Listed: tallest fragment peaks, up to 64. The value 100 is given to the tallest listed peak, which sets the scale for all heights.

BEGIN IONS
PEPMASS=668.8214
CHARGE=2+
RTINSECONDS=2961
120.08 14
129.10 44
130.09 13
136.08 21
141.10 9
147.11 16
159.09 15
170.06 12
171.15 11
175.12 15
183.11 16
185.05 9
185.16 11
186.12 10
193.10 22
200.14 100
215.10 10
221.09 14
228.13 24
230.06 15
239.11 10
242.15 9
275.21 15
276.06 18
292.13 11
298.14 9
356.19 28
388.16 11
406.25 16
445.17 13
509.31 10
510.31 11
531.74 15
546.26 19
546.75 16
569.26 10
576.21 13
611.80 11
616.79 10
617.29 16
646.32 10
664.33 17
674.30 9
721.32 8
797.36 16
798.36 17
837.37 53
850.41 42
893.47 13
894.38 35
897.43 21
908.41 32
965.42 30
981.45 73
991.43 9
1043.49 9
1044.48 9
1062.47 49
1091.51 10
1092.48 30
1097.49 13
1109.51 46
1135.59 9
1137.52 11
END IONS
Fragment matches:
* 147.11 = y1+ +K
* 275.21 = y2+ +K
* 406.25 = y3+ +M
* 664.33 = y5+ +EE
* 850.41 = y6+ +W
* 981.45 = y7+ +M
* 1109.51 = y8+ +Q
* 611.80 = y9++ +L
* 228.13 = b2+ +NL
* 356.19 = b3+ +Q
* 129.10 = y1-H2O+
* 130.09 = y1-NH3+
* 646.32 = y5-H2O+
* 1092.48 = y8-NH3+
* 546.26 = y8-H2O++
* 546.75 = y8-NH3++
* 200.14 = a2+
* 242.15 = int(LQ)
* 445.17 = int(WEE)
* 576.21 = int(MWEE)
* 159.09 = Imm-W
What it could be:
* NLQMWEEMKK, 99%
PTMs: none
Chemical formula: C58H93N15O17S2
Precursor error: -2.5 ppm
Intensity explained: 46%
Backbone bonds with an ion: 8 of 9
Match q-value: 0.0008
Protein: Bifunctional glutamate/proline--tRNA ligase (EPRS1, P07814)
Residues: 319-328
Species: Homo sapiens
Neutral mass: 1335.628 Da
Residues whose order the peaks leave open: none

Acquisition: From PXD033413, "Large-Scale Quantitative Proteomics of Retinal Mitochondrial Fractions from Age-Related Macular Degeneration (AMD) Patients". Species: Homo sapiens. Protease used: trypsin. Instrument of acquisition: Orbitrap Fusion Lumos.